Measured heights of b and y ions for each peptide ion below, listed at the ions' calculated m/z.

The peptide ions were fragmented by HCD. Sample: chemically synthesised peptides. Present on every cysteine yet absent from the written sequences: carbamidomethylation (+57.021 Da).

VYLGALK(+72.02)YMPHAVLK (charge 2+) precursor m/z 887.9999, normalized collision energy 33
#1 147.11(371) y1
#2 260.20(172) y2
#3 263.14(859) b2
#4 359.27(89) y3
#5 376.22(89) b3
#6 430.30(150) y4
#7 504.28(149) b5
#8 567.36(156) y5
#9 579.82(79) y9++
#10 617.37(79) b6
#11 664.41(999) y6
#12 795.45(264) y7
#13 958.52(821) y8
#14 1158.63(578) y9
#15 1271.72(371) y10
#16 1342.76(122) y11
#17 1399.78(496) y12
#18 1512.86(170) y13

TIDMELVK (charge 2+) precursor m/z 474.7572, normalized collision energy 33
#1 147.11(290) y1
#2 215.14(237) b2
#3 246.18(285) y2
#4 310.18(38) y5++
#5 330.17(58) b3
#6 359.27(151) y3
#7 461.21(45) b4
#8 488.31(83) y4
#9 619.35(152) y5
#10 734.38(999) y6
#11 847.46(81) y7

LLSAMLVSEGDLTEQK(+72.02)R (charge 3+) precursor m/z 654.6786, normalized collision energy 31
#1 175.12(334) y1
#2 227.18(249) b2
#3 252.15(46) y3++
#4 314.21(116) b3
#5 316.67(1) y4++
#6 367.20(70) y5++
#7 375.24(221) y2
#8 423.74(44) y6++
#9 503.29(396) y3
#10 509.76(21) y8++
#11 516.29(143) b5
#12 574.28(4) y9++
#13 617.80(9) y10++
#14 629.37(168) b6
#15 632.34(652) y4
#16 667.33(26) y11++
#17 723.88(27) y12++
#18 728.44(137) b7
#19 733.38(999) y5
#20 789.40(15) y13++
#21 815.47(44) b8
#22 846.47(243) y6
#23 868.43(2) y15++
#24 924.97(11) y16++
#25 961.49(128) y7
#26 1001.53(40) b10
#27 1018.52(265) y8
#28 1116.56(36) b11
#29 1147.56(136) y9
#30 1234.59(234) y10
#31 1333.66(63) y11
#32 1577.78(3) y13
#33 1587.79(3) b15

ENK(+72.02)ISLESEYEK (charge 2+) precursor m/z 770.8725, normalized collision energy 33
#1 147.11(329) y1
#2 244.09(62) b2
#3 276.16(94) y2
#4 439.22(195) y3
#5 444.21(483) b3
#6 568.26(94) y4
#7 655.29(192) y5
#8 784.34(217) y6
#9 897.42(195) y7
#10 984.45(999) y8
#11 1097.54(362) y9
#12 1297.65(61) y10